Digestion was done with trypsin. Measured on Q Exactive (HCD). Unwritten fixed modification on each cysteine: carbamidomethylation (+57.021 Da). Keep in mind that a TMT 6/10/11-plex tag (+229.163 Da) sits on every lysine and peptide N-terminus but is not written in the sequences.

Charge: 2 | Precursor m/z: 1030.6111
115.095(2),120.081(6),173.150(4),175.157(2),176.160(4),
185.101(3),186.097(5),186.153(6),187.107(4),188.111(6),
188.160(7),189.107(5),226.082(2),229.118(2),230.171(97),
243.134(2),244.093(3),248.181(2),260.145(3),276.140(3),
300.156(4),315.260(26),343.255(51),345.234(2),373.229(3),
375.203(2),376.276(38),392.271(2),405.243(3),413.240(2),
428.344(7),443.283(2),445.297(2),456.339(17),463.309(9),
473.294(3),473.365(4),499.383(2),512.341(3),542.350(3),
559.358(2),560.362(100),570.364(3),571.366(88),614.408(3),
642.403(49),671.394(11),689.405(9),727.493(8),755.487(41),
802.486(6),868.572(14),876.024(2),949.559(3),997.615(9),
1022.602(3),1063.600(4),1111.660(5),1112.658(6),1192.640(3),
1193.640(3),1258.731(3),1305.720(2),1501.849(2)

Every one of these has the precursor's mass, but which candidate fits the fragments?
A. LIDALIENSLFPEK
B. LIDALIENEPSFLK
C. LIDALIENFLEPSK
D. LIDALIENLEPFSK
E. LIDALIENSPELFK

Answer: C
b and y ions matched in the spectrum: 13 for A, 13 for B, 18 for C, 14 for D and 13 for E.

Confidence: 99%
Assignments:
y_1 376.276
y_2 463.309
y_3 560.362
y_4 689.405
y_5 802.486
y_6 949.559
y_7 1063.600
y_8 1192.640
y_9 1305.720
b_1 343.255
b_2 456.339
b_3 571.366
b_4 642.403
b_5 755.487
b_6 868.572
b_7 997.615
b_8 1111.660
b_9 1258.731
y_2-H2O 445.297
y_3-H2O 542.350
y_4-H2O 671.394
a_1 315.260
a_2 428.344
a_4 614.408
a_5 727.493
EN-H2O internal 226.082
ID internal 229.118
IE internal 243.134
EN internal 244.093
IDA internal 300.156
NFL internal 375.203
IDAL internal 413.240
immonium F 120.081
intact tag 230.171
b_8 M+1 1112.658
y_8 M+1 1193.640